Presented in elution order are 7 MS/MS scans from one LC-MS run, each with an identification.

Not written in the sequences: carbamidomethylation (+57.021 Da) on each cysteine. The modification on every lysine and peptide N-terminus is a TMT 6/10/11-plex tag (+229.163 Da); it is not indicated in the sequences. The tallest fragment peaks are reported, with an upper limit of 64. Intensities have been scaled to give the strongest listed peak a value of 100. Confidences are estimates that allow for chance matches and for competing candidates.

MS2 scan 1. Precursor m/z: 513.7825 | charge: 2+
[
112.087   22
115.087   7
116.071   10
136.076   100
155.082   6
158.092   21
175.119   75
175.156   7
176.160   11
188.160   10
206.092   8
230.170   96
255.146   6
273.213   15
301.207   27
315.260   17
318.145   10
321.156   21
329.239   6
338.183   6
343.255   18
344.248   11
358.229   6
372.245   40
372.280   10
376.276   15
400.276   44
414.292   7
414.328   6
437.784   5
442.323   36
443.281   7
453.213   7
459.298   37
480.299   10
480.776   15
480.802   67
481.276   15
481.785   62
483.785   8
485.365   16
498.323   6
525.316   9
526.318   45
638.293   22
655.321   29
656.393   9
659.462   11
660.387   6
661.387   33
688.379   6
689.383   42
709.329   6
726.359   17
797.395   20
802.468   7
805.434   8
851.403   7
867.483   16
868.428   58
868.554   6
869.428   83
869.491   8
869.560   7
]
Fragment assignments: y1 = 175.119 | y2 = 338.183 | y5 = 655.321 | y6 = 726.359 | b1 = 301.207 | b2 = 372.245 | b4 = 526.318 | b5 = 689.383 | y1-NH3 = 158.092 | y2-NH3 = 321.156 | y5-NH3 = 638.293 | y6-NH3 = 709.329 | a1 = 273.213 | a2 = 344.248 | a4 = 498.323 | a5 = 661.387 | internal PGY = 318.145 | imm(R-NH3) = 112.087 | imm(Y) = 136.076 | tag ion = 230.170
Top candidate: AAPGYYR, very strong, 99%
Elemental formula: C45[13C]4H72N11[15N]O12; Theoretical neutral mass: 1025.5497 Da; Matched intensity: 46%

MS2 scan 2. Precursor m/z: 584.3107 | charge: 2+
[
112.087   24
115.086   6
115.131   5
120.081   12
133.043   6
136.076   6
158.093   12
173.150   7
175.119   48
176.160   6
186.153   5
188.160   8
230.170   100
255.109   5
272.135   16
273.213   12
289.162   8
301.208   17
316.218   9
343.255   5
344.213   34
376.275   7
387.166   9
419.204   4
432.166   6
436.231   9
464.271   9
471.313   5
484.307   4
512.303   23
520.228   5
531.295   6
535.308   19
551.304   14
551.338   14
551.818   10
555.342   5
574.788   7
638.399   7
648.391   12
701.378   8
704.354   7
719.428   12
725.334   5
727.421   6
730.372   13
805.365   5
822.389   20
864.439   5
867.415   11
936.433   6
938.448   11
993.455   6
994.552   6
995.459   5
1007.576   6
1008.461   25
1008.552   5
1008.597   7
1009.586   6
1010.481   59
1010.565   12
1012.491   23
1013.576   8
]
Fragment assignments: y1 = 175.119 | y2 = 289.162 | y4 = 520.228 | y6 = 704.354 | y7 = 867.415 | b1 = 301.208 | b2 = 464.271 | b3 = 535.308 | b4 = 648.391 | b5 = 719.428 | y1-NH3 = 158.093 | y2-NH3 = 272.135 | y3-NH3 = 432.166 | a1 = 273.213 | imm(R-NH3) = 112.087 | imm(C(cam)) = 133.043 | imm(Y) = 136.076 | tag ion = 230.170
Top candidate: AYALACNR, very strong, 99%
Elemental formula: C47[13C]4H83N14[15N]O14S; Theoretical neutral mass: 1166.6069 Da; Matched intensity: 41%

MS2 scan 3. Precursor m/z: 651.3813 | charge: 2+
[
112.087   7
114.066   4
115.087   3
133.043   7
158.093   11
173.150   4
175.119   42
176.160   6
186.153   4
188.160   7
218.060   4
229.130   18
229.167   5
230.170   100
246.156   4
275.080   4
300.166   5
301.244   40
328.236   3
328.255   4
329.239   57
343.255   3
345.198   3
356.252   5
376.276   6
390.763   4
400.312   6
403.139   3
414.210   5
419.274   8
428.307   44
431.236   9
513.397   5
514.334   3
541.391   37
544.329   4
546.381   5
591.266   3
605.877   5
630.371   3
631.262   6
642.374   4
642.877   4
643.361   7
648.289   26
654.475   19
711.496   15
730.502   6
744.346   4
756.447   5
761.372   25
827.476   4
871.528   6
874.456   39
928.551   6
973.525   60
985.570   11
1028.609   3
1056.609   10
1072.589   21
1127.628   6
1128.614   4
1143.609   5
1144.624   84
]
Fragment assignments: y1 = 175.119 | y2 = 246.156 | y5 = 431.236 | y6 = 591.266 | y7 = 648.289 | y8 = 761.372 | y9 = 874.456 | y10 = 973.525 | b1 = 329.239 | b2 = 428.307 | b3 = 541.391 | b4 = 654.475 | b5 = 711.496 | b6 = 871.528 | b7 = 928.551 | b8 = 985.570 | b9 = 1056.609 | y1-NH3 = 158.093 | y2-NH3 = 229.130 | y3-NH3 = 300.166 | y5-NH3 = 414.210 | y7-NH3 = 631.262 | y8-NH3 = 744.346 | a1 = 301.244 | a2 = 400.312 | a3 = 513.397 | a9 = 1028.609 | precursor-H2O 2+ = 642.374 | internal GC = 218.060 | internal GCG = 275.080 | imm(R-NH3) = 112.087 | imm(C(cam)) = 133.043 | tag ion = 230.170 | precursor-H2O 2+ iso1 = 642.877
Top candidate: VVLLGCGGAAR, very strong, 99%
Elemental formula: C53[13C]4H101N16[15N]O15S; Theoretical neutral mass: 1300.7488 Da; Matched intensity: 73%; Organism: Synechococcus elongatus
Likely co-fragmented peptide: DNIALAVK, 2+, precursor 651.41. Ions: y1 = 376.276 | y3 = 546.381 | b4 = 643.361 | y5 = 730.502 | b5 = 756.447 | b6 = 827.476

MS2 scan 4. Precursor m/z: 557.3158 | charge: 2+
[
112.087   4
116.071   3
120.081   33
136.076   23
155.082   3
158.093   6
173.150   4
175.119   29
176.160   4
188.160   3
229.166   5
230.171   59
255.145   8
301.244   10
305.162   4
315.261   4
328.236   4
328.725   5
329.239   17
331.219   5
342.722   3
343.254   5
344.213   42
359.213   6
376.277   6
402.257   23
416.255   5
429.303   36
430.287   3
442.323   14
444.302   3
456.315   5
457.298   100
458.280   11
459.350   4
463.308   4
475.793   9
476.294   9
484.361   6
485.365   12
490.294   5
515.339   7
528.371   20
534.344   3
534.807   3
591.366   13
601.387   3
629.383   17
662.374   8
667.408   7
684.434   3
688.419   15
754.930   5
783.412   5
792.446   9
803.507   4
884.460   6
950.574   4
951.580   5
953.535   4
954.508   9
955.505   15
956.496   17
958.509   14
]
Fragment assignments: y1 = 175.119 | y6 = 783.412 | b1 = 331.219 | b2 = 402.257 | b3 = 515.339 | b4 = 629.383 | b5 = 792.446 | y1-NH3 = 158.093 | y2-NH3 = 305.162 | a4 = 601.387 | imm(R-NH3) = 112.087 | imm(F) = 120.081 | imm(Y) = 136.076 | tag ion = 230.171
Top candidate: TALNYFR, very strong, 99%
Elemental formula: C49[13C]4H81N12[15N]O13; Theoretical neutral mass: 1112.6181 Da; Matched intensity: 30%; Organism: Synechococcus elongatus

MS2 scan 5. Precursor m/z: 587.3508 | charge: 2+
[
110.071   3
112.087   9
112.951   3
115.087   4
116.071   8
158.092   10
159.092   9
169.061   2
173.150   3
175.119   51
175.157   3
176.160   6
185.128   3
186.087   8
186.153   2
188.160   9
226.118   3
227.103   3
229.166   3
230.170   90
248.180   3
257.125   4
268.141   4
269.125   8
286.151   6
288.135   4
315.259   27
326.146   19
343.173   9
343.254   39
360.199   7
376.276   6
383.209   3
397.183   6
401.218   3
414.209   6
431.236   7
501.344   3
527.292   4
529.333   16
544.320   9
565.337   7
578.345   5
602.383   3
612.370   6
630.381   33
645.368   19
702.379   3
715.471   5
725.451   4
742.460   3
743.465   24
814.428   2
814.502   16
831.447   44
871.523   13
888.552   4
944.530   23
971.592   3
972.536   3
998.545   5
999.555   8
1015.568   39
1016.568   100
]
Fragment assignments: y1 = 175.119 | y3 = 360.199 | y4 = 431.236 | y5 = 544.320 | y6 = 645.368 | y7 = 831.447 | b1 = 343.254 | b2 = 529.333 | b3 = 630.381 | b4 = 743.465 | b5 = 814.502 | b6 = 871.523 | y1-NH3 = 158.092 | y2-NH3 = 286.151 | y3-NH3 = 343.173 | y4-NH3 = 414.209 | y5-NH3 = 527.292 | y7-NH3 = 814.428 | b3-H2O = 612.370 | b4-H2O = 725.451 | a1 = 315.259 | a2 = 501.344 | a3 = 602.383 | a4 = 715.471 | precursor-H2O 2+ = 578.345 | internal LA = 185.128 | internal GQ = 186.087 | internal AGQ = 257.125 | internal WT = 288.135 | internal WTL-H2O = 383.209 | internal WTL = 401.218 | imm(R-NH3) = 112.087 | imm(W) = 159.092 | tag ion = 230.170
Top candidate: LWTLAGQR, very strong, 99%
Elemental formula: C51[13C]4H89N14[15N]O13; Theoretical neutral mass: 1172.6869 Da; Matched intensity: 63%; Organism: Synechococcus elongatus

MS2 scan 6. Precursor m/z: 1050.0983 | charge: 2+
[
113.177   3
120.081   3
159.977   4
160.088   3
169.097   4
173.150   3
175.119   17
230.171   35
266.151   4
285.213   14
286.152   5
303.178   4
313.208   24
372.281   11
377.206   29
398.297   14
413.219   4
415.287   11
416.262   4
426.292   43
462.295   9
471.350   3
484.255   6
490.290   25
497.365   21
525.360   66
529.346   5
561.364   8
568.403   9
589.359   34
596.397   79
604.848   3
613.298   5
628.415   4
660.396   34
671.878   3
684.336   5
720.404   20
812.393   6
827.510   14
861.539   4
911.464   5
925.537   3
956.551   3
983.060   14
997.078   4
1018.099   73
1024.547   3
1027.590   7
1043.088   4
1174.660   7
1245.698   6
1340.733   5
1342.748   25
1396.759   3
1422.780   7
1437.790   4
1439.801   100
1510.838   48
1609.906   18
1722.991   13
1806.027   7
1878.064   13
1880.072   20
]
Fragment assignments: y1 = 175.119 | y2 = 303.178 | y3 = 416.262 | y4 = 529.346 | y5 = 628.415 | y7 = 827.510 | y8 = 956.551 | y9 = 1027.590 | y10 = 1174.660 | y11 = 1245.698 | y12 = 1342.748 | y12 2+ = 671.878 | y13 = 1439.801 | y13 2+ = 720.404 | y14 = 1510.838 | y15 = 1609.906 | y16 = 1722.991 | b1 = 377.206 | b2 = 490.290 | b3 = 589.359 | b4 = 660.396 | b7 = 925.537 | y2-NH3 = 286.152 | y13-NH3 = 1422.780 | b2-CH4SO = 426.292 | b3-CH4SO = 525.360 | b4-CH4SO = 596.397 | b7-CH4SO = 861.539 | a2 = 462.295 | a3 = 561.364 | precursor-CH4SO 2+ = 1018.099 | internal AP = 169.097 | internal APP = 266.151 | internal PPAF = 413.219 | internal PPAFA = 484.255 | internal PPAFAE = 613.298 | imm(F) = 120.081 | tag ion = 230.171
Top candidate: M[+15.9949]LVAPPAFAEAQVLLQR, very strong, 99%
Elemental formula: C93[13C]4H160N23[15N]O25S; Theoretical neutral mass: 2098.1812 Da; Matched intensity: 78%

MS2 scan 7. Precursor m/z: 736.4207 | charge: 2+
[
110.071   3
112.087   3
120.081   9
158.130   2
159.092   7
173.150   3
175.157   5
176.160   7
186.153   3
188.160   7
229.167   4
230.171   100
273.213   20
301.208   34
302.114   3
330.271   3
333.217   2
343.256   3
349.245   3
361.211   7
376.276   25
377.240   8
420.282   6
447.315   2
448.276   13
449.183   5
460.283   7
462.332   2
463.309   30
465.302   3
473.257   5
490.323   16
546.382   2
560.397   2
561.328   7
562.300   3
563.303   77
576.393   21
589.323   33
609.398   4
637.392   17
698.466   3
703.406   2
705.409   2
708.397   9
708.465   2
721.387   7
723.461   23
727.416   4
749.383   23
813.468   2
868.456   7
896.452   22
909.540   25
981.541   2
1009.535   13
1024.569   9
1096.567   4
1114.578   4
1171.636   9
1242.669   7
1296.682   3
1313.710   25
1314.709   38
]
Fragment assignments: y1 = 376.276 | y2 = 463.309 | y3 = 576.393 | y4 = 723.461 | y5 = 909.540 | y6 = 1024.569 | y7 = 1171.636 | b1 = 301.208 | b2 = 448.276 | b3 = 563.303 | b4 = 749.383 | b5 = 896.452 | b6 = 1009.535 | b7 = 1096.567 | a1 = 273.213 | a2 = 420.282 | a4 = 721.387 | a5 = 868.456 | a6 = 981.541 | precursor-H2O 2+ = 727.416 | internal DW = 302.114 | internal FDW = 449.183 | imm(F) = 120.081 | imm(W) = 159.092 | tag ion = 230.171
Top candidate: AFDWFLSK, very strong, 99%
Elemental formula: C67[13C]8H108N12[15N]2O16; Theoretical neutral mass: 1470.8277 Da; Matched intensity: 65%

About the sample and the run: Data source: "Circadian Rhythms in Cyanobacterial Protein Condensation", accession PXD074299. organism=Synechococcus elongatus PCC 7942 = FACHB-805. Sample conditions: strain: PCC 7942; time: dusk; extract: insoluble pellet fraction. Proteolysis was carried out with trypsin. The instrument was Orbitrap Fusion Lumos, and the fragmentation method was HCD.